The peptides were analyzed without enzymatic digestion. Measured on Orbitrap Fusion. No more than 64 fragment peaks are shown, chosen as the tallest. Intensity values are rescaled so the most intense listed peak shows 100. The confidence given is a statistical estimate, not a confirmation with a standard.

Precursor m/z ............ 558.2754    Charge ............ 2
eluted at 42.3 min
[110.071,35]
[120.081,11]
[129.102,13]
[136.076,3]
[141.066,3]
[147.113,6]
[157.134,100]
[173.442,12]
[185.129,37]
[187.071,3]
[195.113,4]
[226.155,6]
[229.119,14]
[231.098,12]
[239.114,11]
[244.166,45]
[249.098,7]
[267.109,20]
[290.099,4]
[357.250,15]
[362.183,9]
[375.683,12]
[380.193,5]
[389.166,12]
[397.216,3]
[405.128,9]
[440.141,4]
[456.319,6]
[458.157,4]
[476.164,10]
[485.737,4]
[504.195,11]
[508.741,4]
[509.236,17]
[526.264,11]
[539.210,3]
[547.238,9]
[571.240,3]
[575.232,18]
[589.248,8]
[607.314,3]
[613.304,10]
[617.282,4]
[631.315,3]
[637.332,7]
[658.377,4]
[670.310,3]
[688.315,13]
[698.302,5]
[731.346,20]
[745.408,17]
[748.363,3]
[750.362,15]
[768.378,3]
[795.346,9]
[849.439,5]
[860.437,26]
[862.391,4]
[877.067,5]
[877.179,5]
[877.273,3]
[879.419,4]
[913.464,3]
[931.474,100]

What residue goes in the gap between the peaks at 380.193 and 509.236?
It works out to 129.043, which fits glutamate (E) (residue mass 129.043).

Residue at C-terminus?
V, valine.

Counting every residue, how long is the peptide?
Residue count: 9.

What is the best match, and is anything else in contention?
{"HELEKMTEV": "confident"}

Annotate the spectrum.
607.31 → y5
849.44 → y7
267.11 → b2
380.19 → b3
509.24 → b4
637.33 → b5
768.38 → b6
229.12 → y2-H2O
249.10 → b2-H2O
362.18 → b3-H2O
750.36 → b6-H2O
375.68 → b6-H2O 2+
239.11 → a2
110.07 → immonium H

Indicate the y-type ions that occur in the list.
y5 and y7.